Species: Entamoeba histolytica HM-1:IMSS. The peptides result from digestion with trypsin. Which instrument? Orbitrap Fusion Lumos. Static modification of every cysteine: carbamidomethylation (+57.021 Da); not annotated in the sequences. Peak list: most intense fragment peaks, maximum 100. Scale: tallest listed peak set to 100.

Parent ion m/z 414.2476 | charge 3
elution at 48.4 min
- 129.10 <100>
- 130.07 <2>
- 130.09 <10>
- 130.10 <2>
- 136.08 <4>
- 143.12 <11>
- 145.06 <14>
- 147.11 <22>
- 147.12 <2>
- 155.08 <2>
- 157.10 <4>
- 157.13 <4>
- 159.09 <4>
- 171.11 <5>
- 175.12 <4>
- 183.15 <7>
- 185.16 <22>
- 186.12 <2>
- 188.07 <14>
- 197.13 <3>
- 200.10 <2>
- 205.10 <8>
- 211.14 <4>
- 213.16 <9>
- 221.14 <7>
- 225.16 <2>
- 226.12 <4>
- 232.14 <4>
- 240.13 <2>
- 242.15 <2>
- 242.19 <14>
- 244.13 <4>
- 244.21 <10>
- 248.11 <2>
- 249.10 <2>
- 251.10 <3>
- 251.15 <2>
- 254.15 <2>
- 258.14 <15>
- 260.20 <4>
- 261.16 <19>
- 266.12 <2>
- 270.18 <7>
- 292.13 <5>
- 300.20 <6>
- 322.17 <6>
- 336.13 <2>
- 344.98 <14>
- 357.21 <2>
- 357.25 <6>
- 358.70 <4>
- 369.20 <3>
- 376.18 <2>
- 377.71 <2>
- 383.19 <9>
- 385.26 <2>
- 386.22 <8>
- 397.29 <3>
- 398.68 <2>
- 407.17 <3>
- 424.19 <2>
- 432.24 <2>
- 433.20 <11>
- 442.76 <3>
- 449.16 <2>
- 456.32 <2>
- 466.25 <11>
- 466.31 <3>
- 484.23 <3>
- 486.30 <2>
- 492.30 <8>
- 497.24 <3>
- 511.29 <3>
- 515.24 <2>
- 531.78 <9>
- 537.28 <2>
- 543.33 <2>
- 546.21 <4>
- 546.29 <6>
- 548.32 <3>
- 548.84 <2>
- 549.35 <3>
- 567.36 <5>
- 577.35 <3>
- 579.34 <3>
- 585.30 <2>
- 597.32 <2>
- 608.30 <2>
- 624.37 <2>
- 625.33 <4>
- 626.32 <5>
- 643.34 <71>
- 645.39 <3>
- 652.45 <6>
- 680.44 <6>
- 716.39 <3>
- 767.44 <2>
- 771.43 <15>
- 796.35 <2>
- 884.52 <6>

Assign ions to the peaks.
147.11 y1 +K | 261.16 y2 +N | 376.18 y3 +D | 433.20 y4 +G | 546.29 y5 +L | 643.34 y6 +P | 322.17 y6^2 | 771.43 y7 +K | 386.22 y7^2 | 884.52 y8 +L | 442.76 y8^2 | 492.30 y9^2 +V | 548.84 y10^2 +L | 577.35 y11^2 +G | 145.06 b2 +SG | 258.14 b3 +L | 357.21 b4 +V | 129.10 y1-H2O | 130.09 y1-NH3 | 244.13 y2-NH3 | 625.33 y6-H2O | 626.32 y6-NH3 | 377.71 y7-NH3^2 | 240.13 b3-H2O | 270.18 internal GLV | 383.19 internal PLGD | 497.24 internal PLGDN

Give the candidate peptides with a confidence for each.
SGLVLKPLGDNK, probability 0.99

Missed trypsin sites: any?
Zero.

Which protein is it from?
START domain-containing protein (EHI_080260, C4M8Y1), residues 164 to 175.

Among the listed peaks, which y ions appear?
y1, y2, y3, y4, y5, y6, y7, y8, y9, y10 and y11.

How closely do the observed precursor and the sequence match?
Taking 414.2468 as the calculated m/z, the error equals +1.8 ppm.